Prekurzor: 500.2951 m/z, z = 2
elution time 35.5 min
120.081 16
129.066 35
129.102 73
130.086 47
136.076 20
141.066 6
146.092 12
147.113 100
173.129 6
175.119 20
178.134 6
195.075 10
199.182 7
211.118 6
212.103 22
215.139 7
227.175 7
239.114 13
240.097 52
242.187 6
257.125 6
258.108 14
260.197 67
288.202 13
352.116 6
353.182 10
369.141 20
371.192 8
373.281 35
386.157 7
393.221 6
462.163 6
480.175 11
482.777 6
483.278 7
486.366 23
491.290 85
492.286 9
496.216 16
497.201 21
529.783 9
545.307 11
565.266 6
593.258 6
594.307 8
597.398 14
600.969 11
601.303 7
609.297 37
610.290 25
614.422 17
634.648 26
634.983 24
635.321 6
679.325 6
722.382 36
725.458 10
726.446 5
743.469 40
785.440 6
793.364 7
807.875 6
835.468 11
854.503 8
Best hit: QQEQLLLK (99%)
Modified residues: none; Formula: C44H78N12O14; Monoisotopic mass: 998.5760 Da; Share of listed intensity explained: 66%; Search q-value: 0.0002; Residues whose order the peaks leave open: none
Ions assigned:
129.102: y1-H2O
130.086: y1-NH3
147.113: y1
199.182: LL-CO internal
227.175: LL internal
239.114: b2-H2O
240.097: b2-NH3
242.187: y2-H2O
257.125: b2
258.108: QE internal
260.197: y2
353.182: EQL-H2O internal
369.141: b3-NH3
371.192: EQL internal
373.281: y3
486.366: y4
491.290: precursor-H2O^2
496.216: b4-H2O
497.201: b4-NH3
597.398: y5-NH3
609.297: b5-H2O
614.422: y5
722.382: b6-H2O
725.458: y6-H2O
726.446: y6-NH3
743.469: y6
835.468: b7-H2O
854.503: y7-NH3

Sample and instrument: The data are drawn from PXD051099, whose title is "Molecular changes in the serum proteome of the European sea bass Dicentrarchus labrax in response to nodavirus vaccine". The biological source of the sample is Dicentrarchus labrax. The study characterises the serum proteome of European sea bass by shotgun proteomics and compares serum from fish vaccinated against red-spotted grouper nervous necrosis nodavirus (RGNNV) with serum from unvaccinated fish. Serum proteins run briefly into SDS-PAGE, excised as a single band, trypsin digested; peptides separated by reverse-phase nanoLC (Vanquish Neo) and analysed label-free on an Orbitrap Exploris 480. Conditions of this sample: material: blood serum. Digestion of the proteins employed trypsin. Spectra were acquired on Orbitrap Exploris 480.